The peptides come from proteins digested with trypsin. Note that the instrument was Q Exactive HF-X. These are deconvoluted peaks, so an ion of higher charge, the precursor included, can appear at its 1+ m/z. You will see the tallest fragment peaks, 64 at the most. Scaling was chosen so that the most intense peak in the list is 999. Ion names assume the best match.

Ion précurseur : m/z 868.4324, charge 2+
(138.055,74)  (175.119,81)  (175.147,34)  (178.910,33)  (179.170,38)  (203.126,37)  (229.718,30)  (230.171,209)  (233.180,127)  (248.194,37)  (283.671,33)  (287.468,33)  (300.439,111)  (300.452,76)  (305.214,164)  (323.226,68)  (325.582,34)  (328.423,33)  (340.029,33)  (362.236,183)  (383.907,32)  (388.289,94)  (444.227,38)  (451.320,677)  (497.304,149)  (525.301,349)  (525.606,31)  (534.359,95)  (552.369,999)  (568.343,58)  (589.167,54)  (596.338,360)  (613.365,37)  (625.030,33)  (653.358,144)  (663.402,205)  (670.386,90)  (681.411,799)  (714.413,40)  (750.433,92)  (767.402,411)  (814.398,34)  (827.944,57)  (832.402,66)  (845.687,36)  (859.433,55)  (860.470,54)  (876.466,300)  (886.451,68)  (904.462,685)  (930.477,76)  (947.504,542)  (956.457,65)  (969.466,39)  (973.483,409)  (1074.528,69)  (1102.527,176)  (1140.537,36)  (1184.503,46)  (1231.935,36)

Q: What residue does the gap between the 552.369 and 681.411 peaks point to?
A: The spacing of 129.042 matches glutamate (E), whose residue mass is 129.043.

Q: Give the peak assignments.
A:
451.320: y1
552.369: y2
681.411: y3
832.402: y4
969.466: y5
1140.537: y7
362.236: b1
525.301: b2
596.338: b3
653.358: b4
767.402: b5
904.462: b6
1184.503: b8
534.359: y2-18
663.402: y3-18
814.398: y4-18
886.451: b6-18
497.304: a2
568.343: a3
876.466: a6
859.433: parent-18^2
305.214: tag ion

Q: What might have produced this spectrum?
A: [TMTpro]-GYAGNHC[Trioxidation]ETK[TMTpro]
Confidence: high, 90%
Other candidates: nothing close

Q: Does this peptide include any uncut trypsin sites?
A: The peptide contains none.

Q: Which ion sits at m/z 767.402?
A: The m/z 767.402 peak is b5, meaning the first 5 residues (GYAGN), charge 1+.

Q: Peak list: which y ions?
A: y1, y2, y3, y4, y5 and y7.

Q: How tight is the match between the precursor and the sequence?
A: Using the theoretical m/z of 868.4319, one obtains an error of +0.6 ppm.